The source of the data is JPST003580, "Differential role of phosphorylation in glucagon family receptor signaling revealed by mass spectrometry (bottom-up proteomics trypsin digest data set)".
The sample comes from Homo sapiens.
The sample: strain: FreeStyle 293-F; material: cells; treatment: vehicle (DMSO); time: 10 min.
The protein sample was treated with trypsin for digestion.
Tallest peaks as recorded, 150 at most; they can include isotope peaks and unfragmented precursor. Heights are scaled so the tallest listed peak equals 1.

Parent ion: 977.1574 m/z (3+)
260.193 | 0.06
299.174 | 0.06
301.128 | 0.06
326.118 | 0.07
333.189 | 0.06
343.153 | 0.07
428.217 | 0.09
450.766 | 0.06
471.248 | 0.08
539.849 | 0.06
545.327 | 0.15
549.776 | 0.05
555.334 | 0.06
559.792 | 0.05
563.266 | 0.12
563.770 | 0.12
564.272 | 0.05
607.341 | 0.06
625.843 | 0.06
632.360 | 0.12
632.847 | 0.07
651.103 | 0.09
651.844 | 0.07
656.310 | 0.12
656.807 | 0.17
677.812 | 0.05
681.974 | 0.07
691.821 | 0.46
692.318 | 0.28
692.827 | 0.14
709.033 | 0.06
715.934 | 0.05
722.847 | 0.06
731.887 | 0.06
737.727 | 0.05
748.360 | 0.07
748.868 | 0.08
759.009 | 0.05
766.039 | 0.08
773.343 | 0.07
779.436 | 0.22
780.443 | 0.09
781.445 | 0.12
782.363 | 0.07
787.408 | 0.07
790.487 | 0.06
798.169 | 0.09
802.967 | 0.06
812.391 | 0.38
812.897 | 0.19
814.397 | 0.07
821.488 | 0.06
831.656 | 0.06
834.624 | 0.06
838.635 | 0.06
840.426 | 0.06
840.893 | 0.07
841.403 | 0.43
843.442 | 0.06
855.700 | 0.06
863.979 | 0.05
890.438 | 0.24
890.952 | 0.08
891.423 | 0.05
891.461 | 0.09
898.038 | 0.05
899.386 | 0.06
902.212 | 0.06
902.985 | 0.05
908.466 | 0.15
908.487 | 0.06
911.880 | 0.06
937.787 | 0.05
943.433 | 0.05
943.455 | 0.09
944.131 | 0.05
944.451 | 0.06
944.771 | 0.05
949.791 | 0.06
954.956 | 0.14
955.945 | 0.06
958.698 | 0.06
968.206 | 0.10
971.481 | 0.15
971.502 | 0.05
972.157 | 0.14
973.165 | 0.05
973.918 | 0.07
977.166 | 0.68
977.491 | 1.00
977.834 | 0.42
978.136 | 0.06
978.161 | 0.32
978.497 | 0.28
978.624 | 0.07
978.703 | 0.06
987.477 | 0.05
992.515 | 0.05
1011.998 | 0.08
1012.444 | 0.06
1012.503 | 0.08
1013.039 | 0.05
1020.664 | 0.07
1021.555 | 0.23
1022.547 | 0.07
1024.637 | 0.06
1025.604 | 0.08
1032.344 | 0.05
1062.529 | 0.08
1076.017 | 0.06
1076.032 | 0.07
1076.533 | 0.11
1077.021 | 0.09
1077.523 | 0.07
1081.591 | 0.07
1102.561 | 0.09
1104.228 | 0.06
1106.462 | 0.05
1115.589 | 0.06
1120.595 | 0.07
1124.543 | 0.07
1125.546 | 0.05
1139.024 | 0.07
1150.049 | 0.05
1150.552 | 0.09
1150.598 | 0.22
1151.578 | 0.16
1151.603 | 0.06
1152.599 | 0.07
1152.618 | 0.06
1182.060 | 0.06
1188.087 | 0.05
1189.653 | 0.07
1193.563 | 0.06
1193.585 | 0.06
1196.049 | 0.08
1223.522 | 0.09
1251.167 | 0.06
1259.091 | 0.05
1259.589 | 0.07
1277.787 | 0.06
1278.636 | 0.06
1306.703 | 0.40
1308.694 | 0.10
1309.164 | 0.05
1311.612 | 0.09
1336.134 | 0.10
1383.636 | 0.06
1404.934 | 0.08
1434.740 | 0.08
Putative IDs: {"SISHYH(cam)ETLGEALQGVELEFSGLDIK": "speculative, 25%", "SISH(cam)YHETLGEALQGVELEFSGLDIK": "speculative, 25%", "(cam)-SISHYHETLGEALQGVELEFSGLDIK": "speculative, 10%"}
Localization is not certain.
Measured neutral mass: 2928.450 Da
Ion assignments, assuming the first: y2 at 260.193, internal VELE at 471.248, y5 at 545.327, b9²⁺ at 563.266, b9²⁺ M+1 at 563.770, b9²⁺ M+2 at 564.272, y6 at 632.360, b11²⁺ at 656.310, b11²⁺ M+1 at 656.807, b12²⁺ at 691.821, b12²⁺ M+1 at 692.318, b13²⁺ at 748.360, b13²⁺ M+1 at 748.868, y7 at 779.436, y7 M+1 at 780.443, b6 at 782.363, b14²⁺ at 812.391, b14²⁺ M+1 at 812.897, b15²⁺ at 840.893, b16²⁺ at 890.438, y8-NH3 at 891.461, y17²⁺ at 902.985, y8 at 908.466, b17²⁺ at 954.956, p-NH3³⁺ at 971.481, b8 at 1012.444, y9 at 1021.555, b19²⁺ at 1076.017, y10 at 1150.598, y10 M+1 at 1151.603, y10 M+2 at 1152.599, y12 at 1306.703, b11 at 1311.612, b25-NH3²⁺ at 1383.636, y13 at 1434.740